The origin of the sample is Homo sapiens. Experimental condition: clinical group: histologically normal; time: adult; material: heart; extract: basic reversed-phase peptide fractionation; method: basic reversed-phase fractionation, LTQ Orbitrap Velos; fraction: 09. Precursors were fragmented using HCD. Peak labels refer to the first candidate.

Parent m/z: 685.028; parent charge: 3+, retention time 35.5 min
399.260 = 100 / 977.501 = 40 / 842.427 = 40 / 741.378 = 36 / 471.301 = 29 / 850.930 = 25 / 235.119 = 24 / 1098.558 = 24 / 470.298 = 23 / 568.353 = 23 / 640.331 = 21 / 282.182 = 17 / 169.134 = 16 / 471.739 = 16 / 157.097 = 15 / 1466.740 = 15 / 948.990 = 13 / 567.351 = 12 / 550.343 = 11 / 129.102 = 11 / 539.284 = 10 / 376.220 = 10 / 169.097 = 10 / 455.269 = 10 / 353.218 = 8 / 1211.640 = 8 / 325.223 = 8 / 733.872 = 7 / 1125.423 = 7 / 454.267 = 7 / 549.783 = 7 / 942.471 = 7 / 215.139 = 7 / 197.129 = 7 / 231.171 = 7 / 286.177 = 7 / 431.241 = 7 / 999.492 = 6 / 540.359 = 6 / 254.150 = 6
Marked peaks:
977.501,y18^2
842.427,y7
741.378,y6
850.930,y15^2
235.119,internal PH
1098.558,b11
640.331,y5
169.134,internal PV-28
157.097,b2
1466.740,y13
948.990,y17^2
129.102,a2
539.284,y4
376.220,y3
353.218,b4
1211.640,b12
325.223,a4
733.872,y13^2
549.783,b11^2
215.139,internal LT
197.129,internal PV
431.241,internal PVPH
254.150,b3
Peptide matches:
1. VGPVPHPVAEDLTTTYTQK | firm
Modifications: none
Formula: C92H145N23O30
Intensity explained: 55%
Source protein: Synaptopodin 2-like protein (SYNPO2L, Q9H987)
Protein positions: 235-253
Observed mass: 2052.062 Da
Order not shown by the fragments: P5-H6, P7-D11, T17-K19